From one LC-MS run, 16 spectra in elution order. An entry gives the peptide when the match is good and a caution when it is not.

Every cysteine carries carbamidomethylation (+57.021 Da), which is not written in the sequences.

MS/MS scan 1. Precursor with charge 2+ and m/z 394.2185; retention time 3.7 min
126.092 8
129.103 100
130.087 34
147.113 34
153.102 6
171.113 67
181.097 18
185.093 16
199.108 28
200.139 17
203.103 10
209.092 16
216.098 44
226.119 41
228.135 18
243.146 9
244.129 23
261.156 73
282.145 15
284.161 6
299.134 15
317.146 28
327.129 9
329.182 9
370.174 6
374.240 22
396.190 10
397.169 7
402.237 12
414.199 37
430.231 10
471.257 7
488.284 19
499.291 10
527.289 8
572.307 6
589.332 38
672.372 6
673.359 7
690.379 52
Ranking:
- GIENLNK (highly likely)
Mods: none; Precursor mass error: -1.4 ppm; Backbone bonds with an ion: 5 of 6; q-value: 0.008; Measured neutral mass: 786.422 Da; Stretches of unproven order: G1-I2
Peak annotations:
129.103 → y_1-H2O
261.156 → y_2
171.113 → b_2
414.199 → b_4
147.113 → y_1
130.087 → y_1-NH3
244.129 → y_2-NH3
374.240 → y_3
488.284 → y_4
228.135 → internal NL
200.139 → internal NL-CO
282.145 → b_3-H2O
396.190 → b_4-H2O
243.146 → y_2-H2O
471.257 → y_4-NH3
397.169 → b_4-NH3
153.102 → b_2-H2O

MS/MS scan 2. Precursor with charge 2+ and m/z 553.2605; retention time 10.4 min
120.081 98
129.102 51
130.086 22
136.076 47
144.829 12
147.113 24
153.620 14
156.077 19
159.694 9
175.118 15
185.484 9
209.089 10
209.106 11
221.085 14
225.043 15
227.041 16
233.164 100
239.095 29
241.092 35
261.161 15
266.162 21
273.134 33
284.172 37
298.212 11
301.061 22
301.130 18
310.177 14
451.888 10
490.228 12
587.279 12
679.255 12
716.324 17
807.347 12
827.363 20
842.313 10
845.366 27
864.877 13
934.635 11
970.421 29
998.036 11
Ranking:
- FIEETSDHK (highly likely)
Mods: none; Precursor mass error: -2.1 ppm; Backbone bonds with an ion: 5 of 8; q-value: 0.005; Measured neutral mass: 1104.506 Da; Stretches of unproven order: F1-I2, T5-D7
Peak annotations:
233.164 → a_2
120.081 → immonium F
129.102 → y_1-H2O
284.172 → y_2
845.366 → y_7
147.113 → y_1
130.086 → y_1-NH3
266.162 → y_2-H2O
827.363 → y_7-H2O
716.324 → y_6
261.161 → b_2
587.279 → y_5

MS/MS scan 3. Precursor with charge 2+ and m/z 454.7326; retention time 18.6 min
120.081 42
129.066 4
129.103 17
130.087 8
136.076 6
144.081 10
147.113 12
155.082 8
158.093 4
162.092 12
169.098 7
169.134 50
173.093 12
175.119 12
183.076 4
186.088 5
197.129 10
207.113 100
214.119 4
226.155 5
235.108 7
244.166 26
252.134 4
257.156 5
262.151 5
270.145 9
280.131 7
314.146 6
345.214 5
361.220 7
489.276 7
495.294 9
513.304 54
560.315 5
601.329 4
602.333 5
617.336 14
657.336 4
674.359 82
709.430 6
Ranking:
- YAGGAEGRK (highly likely)
Mods: none; Precursor mass error: -0.6 ppm; Backbone bonds with an ion: 5 of 8; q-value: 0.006; Measured neutral mass: 907.451 Da; Stretches of unproven order: Y1-A2, E6-R8
Peak annotations:
207.113 → a_2
674.359 → y_7
129.103 → y_1-H2O
617.336 → y_6
147.113 → y_1
130.087 → y_1-NH3
489.276 → y_4
235.108 → b_2
136.076 → immonium Y
560.315 → y_5
186.088 → internal AGG
657.336 → y_7-NH3
129.066 → internal AG

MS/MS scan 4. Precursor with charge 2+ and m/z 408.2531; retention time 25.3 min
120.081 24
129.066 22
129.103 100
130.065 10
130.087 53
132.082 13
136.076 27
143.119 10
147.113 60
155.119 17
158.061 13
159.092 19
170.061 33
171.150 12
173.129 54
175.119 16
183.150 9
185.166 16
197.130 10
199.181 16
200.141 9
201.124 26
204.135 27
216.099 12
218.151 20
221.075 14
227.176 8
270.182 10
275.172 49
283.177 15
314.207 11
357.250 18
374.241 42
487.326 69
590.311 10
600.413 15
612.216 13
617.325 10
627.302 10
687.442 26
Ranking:
- GASILVGAK (almost certain)
Mods: none; Precursor mass error: +0.5 ppm; Backbone bonds with an ion: 7 of 8; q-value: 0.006; Measured neutral mass: 814.492 Da; Stretches of unproven order: G1-A2
Peak annotations:
129.103 → y_1-H2O
487.326 → y_5
147.113 → y_1
130.087 → y_1-NH3
275.172 → y_3
374.241 → y_4
687.442 → y_7
201.124 → y_2-NH3
129.066 → b_2
218.151 → y_2
199.181 → internal IL-CO
600.413 → y_6
216.099 → b_3
314.207 → internal SIL
270.182 → internal LVG
200.141 → y_2-H2O
227.176 → internal IL

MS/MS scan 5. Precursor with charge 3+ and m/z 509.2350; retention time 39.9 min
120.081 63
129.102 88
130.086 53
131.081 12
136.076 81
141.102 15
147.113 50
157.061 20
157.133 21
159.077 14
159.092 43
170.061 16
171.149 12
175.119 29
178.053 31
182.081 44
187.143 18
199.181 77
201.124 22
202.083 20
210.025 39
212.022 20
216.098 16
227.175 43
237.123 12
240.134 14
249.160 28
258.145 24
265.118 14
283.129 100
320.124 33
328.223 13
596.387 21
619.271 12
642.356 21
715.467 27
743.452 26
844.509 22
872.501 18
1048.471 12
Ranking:
- SNYLWDKNDNEK (highly likely)
Mods: none; Precursor mass error: -0.9 ppm; Backbone bonds with an ion: 4 of 11; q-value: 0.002; Measured neutral mass: 1524.683 Da; Stretches of unproven order: S1-N2, Y3-L4, W5-K7, N8-E11
Peak annotations:
129.102 → y_1-H2O
136.076 → immonium Y
130.086 → y_1-NH3
147.113 → y_1
159.092 → immonium W
258.145 → y_2-H2O
202.083 → b_2
1048.471 → y_8
619.271 → y_5

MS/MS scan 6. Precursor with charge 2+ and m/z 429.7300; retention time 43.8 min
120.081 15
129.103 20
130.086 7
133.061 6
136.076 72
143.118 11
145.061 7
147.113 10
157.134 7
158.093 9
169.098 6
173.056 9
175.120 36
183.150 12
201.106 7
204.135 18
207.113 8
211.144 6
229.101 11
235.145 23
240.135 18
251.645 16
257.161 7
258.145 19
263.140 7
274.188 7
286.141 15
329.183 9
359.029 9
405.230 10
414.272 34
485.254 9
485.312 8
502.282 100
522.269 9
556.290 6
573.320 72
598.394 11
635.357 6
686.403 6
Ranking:
- REAAGAGAR (more likely than not)
Measured neutral mass: 857.445 Da
Peak annotations:
502.282 → y_6
573.320 → y_7
175.120 → y_1
251.645 → y_6++
485.254 → b_5
158.093 → y_1-NH3
556.290 → b_6

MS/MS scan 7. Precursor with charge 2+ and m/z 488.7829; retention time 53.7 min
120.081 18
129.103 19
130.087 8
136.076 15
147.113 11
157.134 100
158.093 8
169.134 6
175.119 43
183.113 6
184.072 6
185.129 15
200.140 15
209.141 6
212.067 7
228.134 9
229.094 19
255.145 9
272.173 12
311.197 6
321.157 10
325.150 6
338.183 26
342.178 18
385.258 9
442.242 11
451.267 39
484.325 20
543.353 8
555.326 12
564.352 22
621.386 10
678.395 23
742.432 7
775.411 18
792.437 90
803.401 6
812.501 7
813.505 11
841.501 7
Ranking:
- AINQVIYR (highly likely)
Mods: none; Precursor mass error: +1.1 ppm; Backbone bonds with an ion: 5 of 7; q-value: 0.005; Measured neutral mass: 975.551 Da; Stretches of unproven order: A1-I2, Q4-V5
Peak annotations:
157.134 → a_2
792.437 → y_6
175.119 → y_1
451.267 → y_3
338.183 → y_2
678.395 → y_5
342.178 → internal NQV
775.411 → y_6-NH3
185.129 → b_2
200.140 → internal IN-CO
136.076 → immonium Y
321.157 → y_2-NH3
228.134 → internal IN
158.093 → y_1-NH3

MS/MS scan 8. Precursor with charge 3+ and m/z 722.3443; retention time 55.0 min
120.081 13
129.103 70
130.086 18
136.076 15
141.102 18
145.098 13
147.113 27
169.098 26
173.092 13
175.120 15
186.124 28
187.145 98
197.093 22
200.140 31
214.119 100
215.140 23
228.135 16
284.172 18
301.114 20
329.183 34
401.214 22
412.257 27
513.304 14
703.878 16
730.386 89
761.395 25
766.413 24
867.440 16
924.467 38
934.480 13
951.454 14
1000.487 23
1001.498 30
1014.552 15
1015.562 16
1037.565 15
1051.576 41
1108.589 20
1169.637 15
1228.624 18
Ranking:
- KFVCTVCGYVHEGDTPPAK (about even)
Measured neutral mass: 2164.011 Da
Peak annotations:
129.103 → y_1-H2O
200.140 → y_2-H2O
412.257 → y_4
147.113 → y_1
130.086 → y_1-NH3
136.076 → immonium Y
951.454 → y_9
513.304 → y_5
120.081 → immonium F

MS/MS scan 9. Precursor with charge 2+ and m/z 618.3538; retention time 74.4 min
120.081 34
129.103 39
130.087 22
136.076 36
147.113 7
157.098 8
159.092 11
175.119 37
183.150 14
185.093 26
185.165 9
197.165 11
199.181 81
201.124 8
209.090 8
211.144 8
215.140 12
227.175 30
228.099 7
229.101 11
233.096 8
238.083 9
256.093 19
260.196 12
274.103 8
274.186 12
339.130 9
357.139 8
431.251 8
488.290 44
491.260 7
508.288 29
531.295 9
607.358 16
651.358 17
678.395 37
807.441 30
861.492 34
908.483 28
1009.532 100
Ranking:
- IITTEAVGYLR (almost certain)
Mods: none; Precursor mass error: +0.7 ppm; Backbone bonds with an ion: 7 of 10; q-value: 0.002; Measured neutral mass: 1234.693 Da; Stretches of unproven order: G8-L10
Peak annotations:
1009.532 → y_9
199.181 → a_2
129.103 → internal VG-CO
175.119 → y_1
678.395 → y_6
136.076 → immonium Y
807.441 → y_7
227.175 → b_2
508.288 → y_4
908.483 → y_8
607.358 → y_5
215.140 → internal IT
157.098 → internal VG
491.260 → y_4-NH3

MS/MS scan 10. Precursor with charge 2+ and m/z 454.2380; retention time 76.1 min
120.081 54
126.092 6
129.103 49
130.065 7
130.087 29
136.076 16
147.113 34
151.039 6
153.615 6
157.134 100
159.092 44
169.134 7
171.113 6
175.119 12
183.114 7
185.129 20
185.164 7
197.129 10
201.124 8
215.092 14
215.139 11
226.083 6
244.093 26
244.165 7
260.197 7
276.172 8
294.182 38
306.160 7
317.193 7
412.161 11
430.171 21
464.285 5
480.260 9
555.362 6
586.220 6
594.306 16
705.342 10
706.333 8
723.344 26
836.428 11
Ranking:
- ALENWFK (almost certain)
Mods: none; Precursor mass error: +1.6 ppm; Backbone bonds with an ion: 6 of 6; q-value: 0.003; Measured neutral mass: 906.461 Da; Stretches of unproven order: none
Peak annotations:
157.134 → a_2
120.081 → immonium F
129.103 → y_1-H2O
159.092 → immonium W
294.182 → y_2
147.113 → y_1
130.087 → y_1-NH3
723.344 → y_5
244.093 → internal EN
430.171 → internal ENW
185.129 → b_2
594.306 → y_4
412.161 → internal ENW-H2O
836.428 → y_6
705.342 → y_5-H2O
480.260 → y_3
276.172 → y_2-H2O
226.083 → internal EN-H2O

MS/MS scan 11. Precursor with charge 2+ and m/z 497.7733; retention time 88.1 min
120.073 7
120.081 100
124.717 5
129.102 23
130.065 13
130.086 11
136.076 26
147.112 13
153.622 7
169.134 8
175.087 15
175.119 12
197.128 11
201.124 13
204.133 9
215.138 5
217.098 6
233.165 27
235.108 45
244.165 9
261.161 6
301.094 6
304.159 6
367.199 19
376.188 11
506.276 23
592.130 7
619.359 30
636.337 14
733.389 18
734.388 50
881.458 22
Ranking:
- IFDIIMSR (highly likely)
Mods: none; Precursor mass error: +0.3 ppm; Backbone bonds with an ion: 6 of 7; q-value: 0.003; Measured neutral mass: 993.532 Da; Stretches of unproven order: I5-M6
Peak annotations:
120.081 → immonium F
734.388 → y_6
619.359 → y_5
233.165 → a_2
506.276 → y_4
881.458 → y_7
733.389 → b_6
175.119 → y_1
376.188 → b_3
261.161 → b_2

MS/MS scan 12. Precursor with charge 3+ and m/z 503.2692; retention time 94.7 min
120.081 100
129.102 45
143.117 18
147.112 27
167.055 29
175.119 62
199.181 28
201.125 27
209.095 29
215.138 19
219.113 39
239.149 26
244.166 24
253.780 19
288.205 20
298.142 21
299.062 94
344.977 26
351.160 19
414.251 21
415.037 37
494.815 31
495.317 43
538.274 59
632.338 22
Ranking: unknown
Measured neutral mass: 1506.786 Da

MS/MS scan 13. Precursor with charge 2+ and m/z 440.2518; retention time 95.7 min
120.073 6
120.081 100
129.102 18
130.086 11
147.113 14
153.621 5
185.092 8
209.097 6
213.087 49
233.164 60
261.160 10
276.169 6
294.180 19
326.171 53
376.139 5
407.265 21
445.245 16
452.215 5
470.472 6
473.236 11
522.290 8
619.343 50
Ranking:
- IFPDLFK (highly likely)
Mods: none; Precursor mass error: -1.3 ppm; Backbone bonds with an ion: 5 of 6; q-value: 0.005; Measured neutral mass: 878.489 Da; Stretches of unproven order: I1-F2
Peak annotations:
120.081 → immonium F
233.164 → a_2
326.171 → internal PDL
619.343 → y_5
213.087 → internal PD
407.265 → y_3
294.180 → y_2
129.102 → y_1-H2O
445.245 → a_4
147.113 → y_1
130.086 → y_1-NH3
473.236 → b_4
261.160 → b_2
185.092 → internal PD-CO
522.290 → y_4
276.169 → y_2-H2O

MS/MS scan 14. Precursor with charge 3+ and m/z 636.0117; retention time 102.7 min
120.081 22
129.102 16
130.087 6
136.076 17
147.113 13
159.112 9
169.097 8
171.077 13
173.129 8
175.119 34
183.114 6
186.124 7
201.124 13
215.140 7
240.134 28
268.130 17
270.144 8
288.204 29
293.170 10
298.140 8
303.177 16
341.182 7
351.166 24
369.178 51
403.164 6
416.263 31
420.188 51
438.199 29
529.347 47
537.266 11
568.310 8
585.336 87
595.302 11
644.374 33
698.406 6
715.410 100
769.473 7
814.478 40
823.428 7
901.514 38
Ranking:
- GTLHWINVDTAIPAEIR (more likely than not)
Measured neutral mass: 1905.013 Da
Peak annotations:
585.336 → y_5
175.119 → y_1
288.204 → y_2
595.302 → b_5
293.170 → y_5++
568.310 → y_5-NH3
298.140 → internal PAE
698.406 → y_6

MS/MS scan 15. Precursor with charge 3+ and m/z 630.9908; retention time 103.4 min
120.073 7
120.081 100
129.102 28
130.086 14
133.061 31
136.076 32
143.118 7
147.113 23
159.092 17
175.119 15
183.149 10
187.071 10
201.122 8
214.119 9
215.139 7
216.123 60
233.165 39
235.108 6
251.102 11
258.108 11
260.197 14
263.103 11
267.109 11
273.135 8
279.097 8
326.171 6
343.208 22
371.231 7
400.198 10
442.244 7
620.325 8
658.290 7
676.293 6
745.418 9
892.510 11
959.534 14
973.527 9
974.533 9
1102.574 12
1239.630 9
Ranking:
- IFDYLHELDNNSGIIK (highly likely)
Mods: none; Precursor mass error: -0.9 ppm; Backbone bonds with an ion: 6 of 15; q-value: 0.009; Measured neutral mass: 1889.951 Da; Stretches of unproven order: I1-L5, L8-D9, N10-I14
Peak annotations:
120.081 → immonium F
233.165 → a_2
136.076 → immonium Y
129.102 → y_1-H2O
147.113 → y_1
260.197 → y_2
130.086 → y_1-NH3
1102.574 → y_10
267.109 → internal HE
263.103 → internal FD
251.102 → internal DY-CO
974.533 → y_9 iso1
973.527 → y_9
1239.630 → y_11
745.418 → y_7
620.325 → y_11++
279.097 → internal DY
371.231 → internal SGII
235.108 → internal FD-CO

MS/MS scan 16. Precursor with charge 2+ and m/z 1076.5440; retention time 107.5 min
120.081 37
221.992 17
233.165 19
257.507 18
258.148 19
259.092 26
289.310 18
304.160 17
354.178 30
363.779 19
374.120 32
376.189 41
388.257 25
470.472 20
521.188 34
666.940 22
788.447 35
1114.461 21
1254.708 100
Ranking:
- IFDEEYTPQQISAEIIQK (about even)
Measured neutral mass: 2151.073 Da
Peak annotations:
1254.708 → y_11
376.189 → b_3
120.081 → immonium F
788.447 → y_7
521.188 → internal FDEE
374.120 → internal DEE
354.178 → internal PQQ
259.092 → internal EE
388.257 → y_3
233.165 → a_2
258.148 → y_2-NH3

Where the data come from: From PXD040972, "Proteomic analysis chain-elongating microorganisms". Conditions of this sample: organism: Clostridium kluyveri-dominated enrichment culture; material: cell pellet; medium: mineral medium. Protease used: trypsin. Mass spectrometer: Q Exactive. Fragmentation method: HCD.